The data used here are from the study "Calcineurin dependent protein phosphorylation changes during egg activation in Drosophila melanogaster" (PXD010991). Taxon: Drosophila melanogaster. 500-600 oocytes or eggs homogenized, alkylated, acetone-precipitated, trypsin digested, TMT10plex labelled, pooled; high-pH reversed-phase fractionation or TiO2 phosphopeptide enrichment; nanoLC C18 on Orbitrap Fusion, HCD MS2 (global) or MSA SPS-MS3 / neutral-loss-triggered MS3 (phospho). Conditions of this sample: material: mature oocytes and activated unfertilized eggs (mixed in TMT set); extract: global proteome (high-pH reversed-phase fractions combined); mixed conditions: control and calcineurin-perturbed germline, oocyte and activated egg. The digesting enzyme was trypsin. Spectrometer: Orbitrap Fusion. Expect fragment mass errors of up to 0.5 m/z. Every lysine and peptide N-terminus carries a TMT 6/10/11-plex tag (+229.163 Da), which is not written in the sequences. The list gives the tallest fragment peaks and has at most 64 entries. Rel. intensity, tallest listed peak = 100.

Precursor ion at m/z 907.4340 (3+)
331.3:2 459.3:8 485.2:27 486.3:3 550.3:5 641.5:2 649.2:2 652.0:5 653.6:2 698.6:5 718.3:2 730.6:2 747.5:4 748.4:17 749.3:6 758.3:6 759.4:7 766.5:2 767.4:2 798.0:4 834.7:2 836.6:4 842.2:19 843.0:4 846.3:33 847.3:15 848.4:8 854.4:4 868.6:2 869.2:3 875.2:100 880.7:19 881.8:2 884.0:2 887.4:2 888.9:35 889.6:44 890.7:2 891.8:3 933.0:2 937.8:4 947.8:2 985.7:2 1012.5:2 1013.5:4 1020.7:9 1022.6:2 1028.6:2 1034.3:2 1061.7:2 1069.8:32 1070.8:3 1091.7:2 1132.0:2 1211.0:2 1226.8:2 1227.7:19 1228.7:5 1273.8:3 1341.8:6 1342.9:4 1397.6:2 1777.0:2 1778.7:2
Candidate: NDWLPSGLDNPRLS[+79.9663]PPS[+79.9663]PGGVR
Estimated probability: 99%
Other possibilities: none close
Calculated mass: 2719.2723 Da | Share of listed intensity explained: 67% | Backbone bonds with an ion: 10 of 21 | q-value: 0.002 | Measured neutral mass: 2719.280 Da
Peak annotations: 459.3 -> b2+ | 485.2 -> y5+ | 486.3 -> y5+ isotope | 698.6 -> y13-H3PO4++ | 747.5 -> y13++ | 748.4 -> y8-H3PO4+ | 758.3 -> b4+ | 798.0 -> b12++ | 846.3 -> y8+ | 847.3 -> y8+ isotope | 854.4 -> b13++ | 875.2 -> precursor-H3PO4+++ | 880.7 -> y16-H2O++ | 888.9 -> b14-H3PO4++ | 933.0 -> y18-H3PO4++ | 1013.5 -> y9+ | 1028.6 -> y10-H3PO4+ | 1069.8 -> b17-H3PO4++ | 1227.7 -> b9+ | 1228.7 -> b9+ isotope | 1273.8 -> b21++ | 1341.8 -> b10+ | 1342.9 -> b10+ isotope | 1777.0 -> b14-H3PO4+ | 1778.7 -> y16+